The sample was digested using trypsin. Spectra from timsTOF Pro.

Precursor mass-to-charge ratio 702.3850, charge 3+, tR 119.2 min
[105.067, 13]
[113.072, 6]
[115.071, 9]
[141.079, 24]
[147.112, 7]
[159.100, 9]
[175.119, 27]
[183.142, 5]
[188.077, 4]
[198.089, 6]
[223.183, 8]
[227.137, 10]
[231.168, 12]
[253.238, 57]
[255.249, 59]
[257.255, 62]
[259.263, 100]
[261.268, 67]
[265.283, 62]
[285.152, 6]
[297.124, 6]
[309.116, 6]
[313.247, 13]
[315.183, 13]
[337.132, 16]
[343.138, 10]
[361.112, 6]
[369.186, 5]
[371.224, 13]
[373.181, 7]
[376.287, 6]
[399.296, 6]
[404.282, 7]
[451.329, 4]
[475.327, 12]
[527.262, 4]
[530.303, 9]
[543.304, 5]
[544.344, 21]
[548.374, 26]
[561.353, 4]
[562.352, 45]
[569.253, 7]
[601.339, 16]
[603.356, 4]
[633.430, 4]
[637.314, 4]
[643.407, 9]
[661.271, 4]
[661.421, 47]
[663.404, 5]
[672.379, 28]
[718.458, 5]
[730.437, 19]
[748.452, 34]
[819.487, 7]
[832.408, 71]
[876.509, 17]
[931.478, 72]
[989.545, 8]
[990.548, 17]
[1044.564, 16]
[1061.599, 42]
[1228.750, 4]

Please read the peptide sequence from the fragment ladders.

A neutral mass of 2104.133 Da follows from the precursor at m/z 702.3850 with charge 3+.

The y series is read from the C-terminus and starts from water plus a proton (19.018):
y1 175.119: +156.101 = R
y? 530.303: +355.184 = a gap, left open
y? 601.339: +71.036 = A
y? 672.379: +71.040 = A
y? 832.408: +160.029 = C(+57.02)
y? 931.478: +99.070 = V
y? 1044.564: +113.086 = L/I
Final y -> MH+: 1060.58 = a gap, left open

b ions read from the N-terminal end; the starting point is a proton (1.007):
b1 404.282: +403.275 = V with the terminal +304.21
b2 475.327: +71.045 = A
b3 562.352: +87.025 = S
b4 661.421: +99.069 = V
b5 748.452: +87.031 = S
b6 876.509: +128.057 = Q
b7 990.548: +114.039 = N
b8 1061.599: +71.051 = A

From these steps alone: (tmtpro)-VASVSQNALVC(cam)AA<355.184>R. L stands for leucine or isoleucine, which have the same mass.

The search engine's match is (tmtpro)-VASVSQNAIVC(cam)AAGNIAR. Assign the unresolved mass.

GNIA weighs 355.186, for the gap of 355.184.
Whole peptide: calculated 2104.138 Da, measured 2104.133.

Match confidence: 0.99
Fragment matches: 931.478 = y9, 832.408 = y8, 661.421 = b4, 562.352 = b3, 1061.599 = b8, 748.452 = b5, 672.379 = y7, 175.119 = y1, 544.344 = b3-H2O, 730.437 = b5-H2O, 990.548 = b7, 876.509 = b6, 601.339 = y6, 1044.564 = y10, 475.327 = b2, 530.303 = y5, 643.407 = b4-H2O, 404.282 = b1, 376.287 = a1, 633.430 = a4